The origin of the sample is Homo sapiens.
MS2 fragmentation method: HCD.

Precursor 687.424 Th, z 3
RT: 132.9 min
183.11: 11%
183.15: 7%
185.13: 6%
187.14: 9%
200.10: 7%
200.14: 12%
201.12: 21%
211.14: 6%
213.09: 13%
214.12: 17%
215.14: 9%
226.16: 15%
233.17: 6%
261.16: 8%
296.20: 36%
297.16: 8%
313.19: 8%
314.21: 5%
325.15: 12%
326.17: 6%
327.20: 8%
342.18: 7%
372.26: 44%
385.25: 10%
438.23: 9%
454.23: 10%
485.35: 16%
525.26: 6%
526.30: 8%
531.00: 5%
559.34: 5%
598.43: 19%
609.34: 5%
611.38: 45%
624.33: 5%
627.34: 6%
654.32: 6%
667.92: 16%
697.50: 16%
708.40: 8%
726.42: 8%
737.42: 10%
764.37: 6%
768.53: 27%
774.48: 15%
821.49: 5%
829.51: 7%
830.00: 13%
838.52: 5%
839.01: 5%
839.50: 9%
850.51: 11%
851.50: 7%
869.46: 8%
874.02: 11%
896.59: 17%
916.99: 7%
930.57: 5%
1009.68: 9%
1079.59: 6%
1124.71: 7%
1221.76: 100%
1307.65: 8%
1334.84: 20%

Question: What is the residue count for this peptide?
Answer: Residues: 20.

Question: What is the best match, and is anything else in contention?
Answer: VTIAQGGVLPN[Deamidated]IQAVLLPKK (prob. 0.99)

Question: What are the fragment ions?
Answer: y3 = 372.26, y4 = 485.35, y5 = 598.43, y6 = 697.50, y7 = 768.53, y8 = 896.59, y9 = 1009.68, y10 = 1124.71, y11 = 1221.76, y11(2+) = 611.38, y12 = 1334.84, y12(2+) = 667.92, y15(2+) = 774.48, y17(2+) = 874.02, y18(2+) = 930.57, b2 = 201.12, b3 = 314.21, b4 = 385.25, b7 = 627.34, b8 = 726.42, b9 = 839.50, y16-17(2+) = 830.00, b2-18 = 183.11, b3-18 = 296.20, b7-18 = 609.34, b8-18 = 708.40, b9-18 = 821.49, int. LP-28 = 183.15, int. IA = 185.13, int. TI-28 = 187.14, int. AQ = 200.10, int. LP = 211.14, int. PN[Deamidated] = 213.09, int. GGV = 214.12, int. TI = 215.14, int. PK = 226.16, int. IAQ = 313.19, int. LPN[Deamidated] = 326.17, int. GGVL = 327.20, int. QGGV = 342.18, int. PN[Deamidated]IQ = 454.23, int. PN[Deamidated]IQA = 525.26, int. PN[Deamidated]IQAV = 624.33

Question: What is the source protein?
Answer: Histone H2A type 1-A (H2AC1, Q96QV6), residues 101 to 120 (other genes whose proteins hold it: 12).

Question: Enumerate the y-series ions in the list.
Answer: y3, y4, y5, y6, y7, y8, y9, y10, y11, y12, y15, y17 and y18.